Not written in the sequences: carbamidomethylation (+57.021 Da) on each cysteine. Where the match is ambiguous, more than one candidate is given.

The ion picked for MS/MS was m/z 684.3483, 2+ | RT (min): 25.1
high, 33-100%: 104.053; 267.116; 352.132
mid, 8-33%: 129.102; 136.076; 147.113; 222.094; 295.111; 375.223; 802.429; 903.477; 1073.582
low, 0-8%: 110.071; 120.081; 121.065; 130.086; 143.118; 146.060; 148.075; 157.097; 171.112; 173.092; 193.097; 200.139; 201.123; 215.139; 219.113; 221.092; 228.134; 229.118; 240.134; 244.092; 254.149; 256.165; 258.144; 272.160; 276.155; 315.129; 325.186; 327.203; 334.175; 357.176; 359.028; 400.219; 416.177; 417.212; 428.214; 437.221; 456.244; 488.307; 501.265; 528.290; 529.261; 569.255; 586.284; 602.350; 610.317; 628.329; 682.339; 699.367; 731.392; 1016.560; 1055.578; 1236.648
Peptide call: MYGLTAENIVEK
Certainty: 0.99
Elemental formula: C60H98N14O20S
Theoretical neutral mass: 1366.6803 Da
Intensity explained: 83%
Cleavages seen: 11 of 11
Source protein: Transketolase central region (Cthe_2705, A3DIX5)
Protein's organism: Acetivibrio thermocellus
Precursor neutral mass: 1366.682 Da
Residues whose order the peaks leave open: none
Explained peaks:
104.053  imm(M)
129.102  y1-H2O+
130.086  y1-NH3+
136.076  imm(Y)
143.118  int GL-CO
147.113  y1+
171.112  int GL
173.092  int TA
193.097  int YG-CO
200.139  int NI-CO
201.123  int VE-CO
215.139  int LT
221.092  int YG
228.134  int NI
229.118  int VE
244.092  int EN
254.149  int GLT-H2O
258.144  y2-H2O+
267.116  a2+
272.160  int GLT
276.155  y2+
295.111  b2+
315.129  int AEN
327.203  int NIV
334.175  int YGL
352.132  b3+
357.176  int ENI
375.223  y3+
416.177  int TAEN
428.214  int AENI
456.244  int ENIV
488.307  y4+
528.290  y10-H2O++
602.350  y5+
610.317  y11-NH3++
731.392  y6+
802.429  y7+
903.477  y8+
1016.560  y9+
1055.578  y10-H2O+
1073.582  y10+
1236.648  y11+

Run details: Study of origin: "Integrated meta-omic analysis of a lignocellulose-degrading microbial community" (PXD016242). Sample conditions: organism: SEM1b microbial consortium (Ruminiclostridium thermocellum, Coprothermobacter proteolyticus, Methanothermobacter thermautotrophicus and others); material: cells from culture; medium: spruce cellulose medium; time: 13 h. enzyme=trypsin. How were the spectra acquired? On Q Exactive, using HCD.